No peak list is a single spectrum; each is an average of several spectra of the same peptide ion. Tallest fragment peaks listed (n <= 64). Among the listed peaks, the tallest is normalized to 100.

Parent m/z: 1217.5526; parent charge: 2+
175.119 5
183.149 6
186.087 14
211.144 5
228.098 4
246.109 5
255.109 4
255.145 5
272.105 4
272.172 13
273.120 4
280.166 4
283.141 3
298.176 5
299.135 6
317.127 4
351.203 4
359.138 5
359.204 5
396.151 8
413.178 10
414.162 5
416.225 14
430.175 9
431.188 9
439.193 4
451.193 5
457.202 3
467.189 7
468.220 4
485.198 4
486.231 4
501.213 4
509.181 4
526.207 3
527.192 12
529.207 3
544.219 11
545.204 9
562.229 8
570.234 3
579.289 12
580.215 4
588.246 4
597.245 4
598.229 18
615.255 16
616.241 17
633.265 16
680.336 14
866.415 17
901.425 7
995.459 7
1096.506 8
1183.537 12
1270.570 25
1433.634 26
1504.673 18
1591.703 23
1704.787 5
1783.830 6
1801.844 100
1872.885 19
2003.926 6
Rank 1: NASGTMAPLSAYSSTEWTYGSPR, very strong
Modified residues: none | Molecular formula: C105H156N28O37S | Calculated monoisotopic mass: 2433.0907 Da | Protein match: Multidrug resistance protein MdtF (mdtF, P37637) | Position in protein: 791-813 | Organism: Escherichia coli | Order not shown by the fragments: N1-A2, G4-T5
Interpreted peaks: 175.119 y1; 272.172 y2; 359.204 y3; 416.225 y4; 579.289 y5; 680.336 y6; 866.415 y7; 995.459 y8; 1096.506 y9; 1183.537 y10; 1270.570 y11; 1433.634 y12; 1504.673 y13; 1591.703 y14; 1704.787 y15; 1801.844 y16; 901.425 y16++; 1872.885 y17; 2003.926 y18; 186.087 b2; 273.120 b3; 431.188 b5; 562.229 b6; 633.265 b7; 255.145 y2-NH3; 1783.830 y16-H2O; 255.109 b3-H2O; 413.178 b5-H2O; 414.162 b5-NH3; 544.219 b6-H2O; 545.204 b6-NH3; 615.255 b7-H2O; 616.241 b7-NH3; 183.149 int PL-CO; 211.144 int PL; 228.098 int SGT-H2O; 246.109 int SGT; 280.166 int PLS-H2O; 298.176 int PLS; 451.193 int WTY

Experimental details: The sample was obtained from Escherichia coli. MS/MS fragmentation: HCD.